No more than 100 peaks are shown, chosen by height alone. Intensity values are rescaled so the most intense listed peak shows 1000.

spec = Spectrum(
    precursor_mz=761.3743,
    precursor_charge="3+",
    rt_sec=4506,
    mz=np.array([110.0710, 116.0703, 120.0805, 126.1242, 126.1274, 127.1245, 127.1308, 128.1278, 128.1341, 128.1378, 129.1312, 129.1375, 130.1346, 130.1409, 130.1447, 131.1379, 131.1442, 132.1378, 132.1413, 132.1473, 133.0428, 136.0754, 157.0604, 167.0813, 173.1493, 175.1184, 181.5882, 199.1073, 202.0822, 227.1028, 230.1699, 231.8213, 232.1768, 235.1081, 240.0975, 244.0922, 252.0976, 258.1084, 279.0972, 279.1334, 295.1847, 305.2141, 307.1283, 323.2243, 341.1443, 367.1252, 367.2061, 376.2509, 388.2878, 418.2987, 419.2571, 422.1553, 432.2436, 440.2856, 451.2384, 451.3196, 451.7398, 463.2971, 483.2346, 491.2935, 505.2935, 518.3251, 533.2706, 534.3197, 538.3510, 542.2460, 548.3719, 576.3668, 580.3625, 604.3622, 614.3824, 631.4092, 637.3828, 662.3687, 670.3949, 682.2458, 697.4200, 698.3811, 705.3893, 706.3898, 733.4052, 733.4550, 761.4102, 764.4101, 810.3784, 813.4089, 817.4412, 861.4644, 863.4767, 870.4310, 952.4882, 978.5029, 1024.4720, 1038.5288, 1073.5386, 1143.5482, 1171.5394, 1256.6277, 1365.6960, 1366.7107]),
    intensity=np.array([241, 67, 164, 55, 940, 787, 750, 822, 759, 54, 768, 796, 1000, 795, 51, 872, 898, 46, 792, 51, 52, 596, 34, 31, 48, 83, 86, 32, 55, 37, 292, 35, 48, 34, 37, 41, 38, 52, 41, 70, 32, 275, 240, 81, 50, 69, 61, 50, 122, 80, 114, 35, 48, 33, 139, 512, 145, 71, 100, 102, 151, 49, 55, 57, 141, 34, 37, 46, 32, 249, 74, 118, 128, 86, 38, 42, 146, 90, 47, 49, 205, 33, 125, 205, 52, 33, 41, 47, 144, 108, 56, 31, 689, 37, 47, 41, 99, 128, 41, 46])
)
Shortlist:
- YYRPTEVDFLQGDC[Carbamidomethyl]SK[TMTpro] (0.99)
Modified residues: carbamidomethylation on C14 and a TMTpro tag on K16; Elemental formula: C95[13C]7H153N23[15N]2O32S; Theoretical neutral mass: 2281.1010 Da; Intensity explained: 71%; Bond coverage: 9 of 15; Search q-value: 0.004; Taxon: Mus musculus; Measured neutral mass: 2281.101 Da
Annotated peaks:
  120.0805 imm. F
  126.1242 reporter ion
  126.1274 reporter ion
  127.1245 reporter ion
  127.1308 reporter ion
  128.1278 reporter ion
  128.1341 reporter ion
  128.1378 reporter ion
  129.1312 reporter ion
  129.1375 reporter ion
  130.1346 reporter ion
  130.1409 reporter ion
  130.1447 reporter ion
  131.1379 reporter ion
  131.1442 reporter ion
  132.1378 reporter ion
  132.1413 reporter ion
  132.1473 reporter ion
  133.0428 imm. C(cam)
  136.0754 imm. Y
  305.2141 cleaved tag
  451.3196 y1
  483.2346 b3
  538.3510 y2
  542.2460 PTEVD internal
  698.3811 y3
  810.3784 b6
  813.4089 y4
  870.4310 y5
  1024.4720 b8
  1143.5482 a9
  1171.5394 b9

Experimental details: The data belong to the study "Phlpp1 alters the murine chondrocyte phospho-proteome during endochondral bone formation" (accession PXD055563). The specimen is from Mus musculus. The sample: material: chondrocytes; extract: total protein (unenriched); fraction: 07. Proteins were proteolysed with trypsin. Instrument = Orbitrap Fusion Lumos.